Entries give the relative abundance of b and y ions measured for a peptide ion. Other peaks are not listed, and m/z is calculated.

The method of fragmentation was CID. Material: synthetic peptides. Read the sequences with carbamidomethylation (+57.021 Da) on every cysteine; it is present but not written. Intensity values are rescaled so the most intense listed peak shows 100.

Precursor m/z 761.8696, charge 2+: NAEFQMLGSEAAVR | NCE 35
[274.187,5] = y2
[315.130,9] = b3
[345.182,9] = y7^2+
[345.224,9] = y3
[401.725,1] = y8^2+
[416.262,11] = y4
[462.198,7] = b4
[467.245,1] = y9^2+
[531.274,1] = y10^2+
[545.304,13] = y5
[590.257,8] = b5
[604.808,3] = y11^2+
[632.336,27] = y6
[669.330,7] = y12^2+
[689.358,100] = y7
[721.297,19] = b6
[802.442,45] = y8
[834.381,25] = b7
[891.403,8] = b8
[933.482,39] = y9
[978.435,5] = b9
[1061.541,27] = y10
[1107.478,6] = b10
[1178.515,8] = b11
[1208.609,28] = y11
[1249.552,8] = b12
[1337.652,5] = y12
[1348.620,14] = b13

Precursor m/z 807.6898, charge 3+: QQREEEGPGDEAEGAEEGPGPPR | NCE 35
[257.124,2] = b2
[262.153,4] = y5^2+
[272.172,3] = y2
[290.664,2] = y6^2+
[336.159,1] = b5^2+
[355.185,4] = y7^2+
[369.224,24] = y3
[413.226,3] = b3
[426.246,1] = y4
[429.191,4] = b7^2+
[455.225,5] = y9^2+
[477.717,2] = b8^2+
[483.736,8] = y10^2+
[506.228,6] = b9^2+
[523.299,96] = y5
[542.268,20] = b4
[548.257,8] = y11^2+
[563.742,11] = b10^2+
[580.320,100] = y6
[583.775,9] = y12^2+
[628.263,31] = b11^2+
[648.297,4] = y13^2+
[663.781,35] = b12^2+
[671.311,16] = b5
[705.810,4] = y14^2+
[709.363,61] = y7
[728.303,67] = b13^2+
[734.321,17] = y15^2+
[756.813,20] = b14^2+
[782.847,23] = y16^2+
[792.332,51] = b15^2+
[800.353,18] = b6
[838.405,63] = y8
[856.853,56] = b16^2+
[857.375,56] = b7
[875.879,6] = y18^2+
[909.442,18] = y9
[921.375,78] = b17^2+
[949.885,56] = b18^2+
[954.428,2] = b8
[966.464,93] = y10
[1004.922,2] = y20^2+
[1011.449,5] = b9
[1026.922,58] = b20^2+
[1075.449,2] = b21^2+
[1082.973,4] = y21^2+
[1095.506,48] = y11
[1123.975,4] = b22^2+
[1126.476,5] = b10
[1166.544,16] = y12
[1255.519,3] = b11
[1295.586,11] = y13
[1326.556,4] = b12
[1410.613,2] = y14
[1455.598,1] = b13
[1467.635,3] = y15
[1564.687,1] = y16
[1583.657,1] = b15
[1898.763,1] = b18

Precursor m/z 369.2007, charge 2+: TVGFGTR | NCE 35
[175.119,1] = y1
[201.123,50] = b2
[258.145,3] = b3
[269.143,1] = y5^2+
[276.167,1] = y2
[318.677,1] = y6^2+
[333.188,7] = y3
[405.213,3] = b4
[462.235,1] = b5
[480.257,4] = y4
[537.278,100] = y5
[563.282,1] = b6
[636.346,1] = y6

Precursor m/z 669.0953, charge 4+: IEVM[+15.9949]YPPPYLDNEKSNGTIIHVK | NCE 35
[203.808,2] = y5^3+
[243.134,11] = b2
[246.181,3] = y2
[256.497,1] = y7^3+
[294.512,3] = y8^3+
[305.208,3] = y5^2+
[323.522,2] = y9^3+
[342.202,9] = b3
[355.732,3] = y6^2+
[366.221,2] = y10^3+
[383.240,5] = y3
[384.242,6] = y7^2+
[409.235,4] = y11^3+
[441.264,10] = y8^2+
[447.249,3] = y12^3+
[485.591,5] = y13^3+
[489.238,7] = b4
[496.324,10] = y4
[523.286,17] = y14^3+
[548.827,9] = y10^2+
[577.641,12] = y15^3+
[609.408,27] = y5
[613.349,16] = y11^2+
[652.301,100] = b5
[674.693,7] = y18^3+
[710.456,12] = y6
[727.884,43] = y13^2+
[729.048,34] = y19^3+
[749.354,15] = b6
[767.477,15] = y7
[778.060,31] = y20^3+
[784.426,36] = y14^2+
[811.082,74] = y21^3+
[843.089,8] = b22^3+
[846.407,11] = b7
[853.411,7] = b14^2+
[865.957,18] = y15^2+
[881.520,25] = y8
[896.927,11] = b15^2+
[914.484,59] = y16^2+
[943.459,5] = b8
[953.948,8] = b16^2+
[963.010,27] = y17^2+
[968.552,6] = y9
[982.459,4] = b17^2+
[1011.536,16] = y18^2+
[1096.647,1] = y10
[1106.523,11] = b9
[1146.067,1] = b20^2+
[1166.586,4] = y20^2+
[1214.596,1] = b21^2+
[1225.690,1] = y11
[1280.641,1] = y22^2+
[1334.634,1] = b11

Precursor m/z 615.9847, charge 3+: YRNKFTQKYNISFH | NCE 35
[252.134,1] = y4^2+
[281.658,1] = b4^2+
[303.145,9] = y2
[309.156,1] = y5^2+
[320.172,2] = b2
[355.193,3] = b5^2+
[390.177,7] = y3
[405.716,2] = b6^2+
[434.215,2] = b3
[454.735,3] = y7^2+
[469.746,3] = b7^2+
[503.261,5] = y4
[518.764,1] = y8^2+
[533.793,38] = b8^2+
[562.310,7] = b4
[569.288,3] = y9^2+
[617.304,1] = y5
[642.822,2] = y10^2+
[672.346,7] = b10^2+
[706.870,2] = y11^2+
[709.378,5] = b5
[728.888,21] = b11^2+
[763.891,9] = y12^2+
[772.404,21] = b12^2+
[780.367,27] = y6
[810.426,3] = b6
[845.939,100] = b13^2+
[908.462,8] = y7
[938.484,9] = b7
[1036.521,1] = y8
[1066.579,2] = b8
[1137.569,1] = y9
[1229.643,1] = b9
[1284.637,1] = y10
[1343.686,1] = b10
[1412.732,1] = y11
[1456.770,1] = b11
[1526.775,1] = y12

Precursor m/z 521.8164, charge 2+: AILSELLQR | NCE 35
[175.119,14] = y1
[185.128,29] = b2
[298.213,25] = b3
[303.178,44] = y2
[329.698,1] = y5^2+
[373.214,1] = y6^2+
[385.245,11] = b4
[416.262,41] = y3
[429.756,78] = y7^2+
[486.298,5] = y8^2+
[514.287,14] = b5
[529.346,30] = y4
[627.371,30] = b6
[658.388,26] = y5
[740.455,37] = b7
[745.420,86] = y6
[858.504,100] = y7
[868.514,27] = b8

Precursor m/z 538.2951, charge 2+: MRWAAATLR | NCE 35
[175.119,20] = y1
[266.166,1] = y5^2+
[273.136,1] = b4^2+
[288.149,26] = b2
[288.203,26] = y2
[308.655,1] = b5^2+
[344.173,1] = b6^2+
[389.251,4] = y3
[394.697,2] = b7^2+
[394.724,2] = y7^2+
[451.239,2] = b8^2+
[460.288,13] = y4
[472.775,8] = y8^2+
[474.228,5] = b3
[531.325,19] = y5
[545.265,3] = b4
[602.362,29] = y6
[616.302,8] = b5
[687.340,14] = b6
[788.387,100] = b7
[788.441,100] = y7
[901.471,30] = b8

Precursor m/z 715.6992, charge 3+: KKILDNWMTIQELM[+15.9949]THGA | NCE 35
[242.186,4] = b4^2+
[257.197,4] = b2
[284.135,5] = y3
[323.155,7] = y6^2+
[370.281,4] = b3
[385.183,8] = y4
[387.676,1] = y7^2+
[449.761,8] = b7^2+
[483.365,6] = b4
[508.247,22] = y9^2+
[515.281,13] = b8^2+
[532.218,17] = y5
[565.805,20] = b9^2+
[598.392,35] = b5
[622.347,100] = b10^2+
[624.292,18] = y11^2+
[645.302,36] = y6
[686.376,60] = b11^2+
[750.898,35] = b12^2+
[774.345,25] = y7
[774.353,25] = y13^2+
[807.440,23] = b13^2+
[880.957,9] = b14^2+
[888.408,11] = y15^2+
[898.515,12] = b7
[902.404,38] = y8
[931.481,16] = b15^2+
[944.950,21] = y16^2+
[1000.011,14] = b16^2+
[1008.998,39] = y17^2+
[1015.488,13] = y9
[1028.521,6] = b17^2+
[1029.555,13] = b8
[1116.535,15] = y10
[1130.603,8] = b9
[1243.687,10] = b10
[1247.576,2] = y11
[1371.745,1] = b11

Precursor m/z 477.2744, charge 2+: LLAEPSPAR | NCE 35
[175.119,1] = y1
[215.624,1] = y4^2+
[227.175,27] = b2
[246.156,1] = y2
[264.150,5] = y5^2+
[298.213,11] = b3
[328.672,1] = y6^2+
[343.209,2] = y3
[364.190,4] = y7^2+
[420.732,2] = y8^2+
[427.255,57] = b4
[430.241,2] = y4
[524.308,1] = b5
[527.294,100] = y5
[611.340,1] = b6
[656.336,16] = y6
[708.393,1] = b7
[727.373,73] = y7
[779.430,1] = b8
[840.457,1] = y8